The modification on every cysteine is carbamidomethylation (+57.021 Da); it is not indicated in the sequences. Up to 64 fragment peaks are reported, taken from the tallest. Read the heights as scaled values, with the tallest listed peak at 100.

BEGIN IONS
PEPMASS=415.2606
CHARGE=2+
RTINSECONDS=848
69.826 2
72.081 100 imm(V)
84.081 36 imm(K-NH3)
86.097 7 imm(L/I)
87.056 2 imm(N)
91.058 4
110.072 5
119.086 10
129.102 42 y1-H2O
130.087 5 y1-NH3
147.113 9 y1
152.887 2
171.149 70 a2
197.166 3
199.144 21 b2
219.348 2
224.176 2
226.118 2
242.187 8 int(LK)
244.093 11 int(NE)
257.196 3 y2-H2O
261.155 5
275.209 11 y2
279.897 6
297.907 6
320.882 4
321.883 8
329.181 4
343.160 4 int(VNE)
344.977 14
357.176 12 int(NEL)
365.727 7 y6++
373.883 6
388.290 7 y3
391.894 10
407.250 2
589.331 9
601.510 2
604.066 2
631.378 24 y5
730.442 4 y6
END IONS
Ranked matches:
- VVNELKK, probability 99%
Molecular formula: C37H68N10O11; Calculated monoisotopic mass: 828.5069 Da; Mass error: -0.3 ppm; Cleavages seen: 5 of 6; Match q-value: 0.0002; Protein match: Glycerol dehydrogenase (gldA, A0ABM5LTC0); Neutral mass: 828.507 Da; Order taken from the database: N3-E4

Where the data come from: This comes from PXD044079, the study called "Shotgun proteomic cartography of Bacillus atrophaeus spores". The sample is from Bacillus atrophaeus ATCC 9372. Experimental condition: strain: ATCC 9372; material: spores; extract: SDS-PAGE single band, trypsin digest. Digestion of the proteins employed trypsin. The mass spectrometer was Q Exactive HF.